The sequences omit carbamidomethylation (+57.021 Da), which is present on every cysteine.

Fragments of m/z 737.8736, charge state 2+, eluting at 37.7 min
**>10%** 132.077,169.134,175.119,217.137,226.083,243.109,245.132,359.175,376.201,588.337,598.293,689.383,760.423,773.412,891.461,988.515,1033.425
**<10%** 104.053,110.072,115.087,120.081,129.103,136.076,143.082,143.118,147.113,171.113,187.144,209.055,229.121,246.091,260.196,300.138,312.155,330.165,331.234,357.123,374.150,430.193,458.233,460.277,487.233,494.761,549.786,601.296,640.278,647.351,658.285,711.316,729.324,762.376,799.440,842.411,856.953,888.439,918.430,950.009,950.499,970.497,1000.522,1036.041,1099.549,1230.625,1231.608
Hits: {"LMNQPMATGAEALK": "99%"}
Formula: C62H107N17O20S2
Theoretical neutral mass: 1473.7320 Da
Cleavages seen: 11 of 13
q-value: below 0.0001
Source protein: Aminodeoxyfutalosine synthase (mqnE, Q0RRZ0)
Residues: 272-285
Protein's organism: Frankia alni
Precursor neutral mass: 1473.733 Da
Residues whose order the peaks leave open: L1-M2, G9-A10
Peak identities:
147.113: y1
260.196: y2
331.234: y3
460.277: y4
588.337: y6
689.383: y7
760.423: y8
891.461: y9
988.515: y10
494.761: y10^2
1230.625: y12
245.132: b2
359.175: b3
487.233: b4
129.103: y1-H2O
970.497: y10-H2O
1099.549: y11-NH3
549.786: y11-H2O^2
217.137: a2
243.109: NQ internal
246.091: MN internal
300.138: PMA internal
374.150: MNQ internal
104.053: immonium M

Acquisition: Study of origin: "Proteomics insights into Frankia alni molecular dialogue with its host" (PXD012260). The sample material stems from Frankia alni ACN14a. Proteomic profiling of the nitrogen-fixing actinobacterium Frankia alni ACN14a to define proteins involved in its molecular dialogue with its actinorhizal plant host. The sample: strain: ACN14a. Protease for the digest: trypsin. Mass spectrometer used: Q Exactive.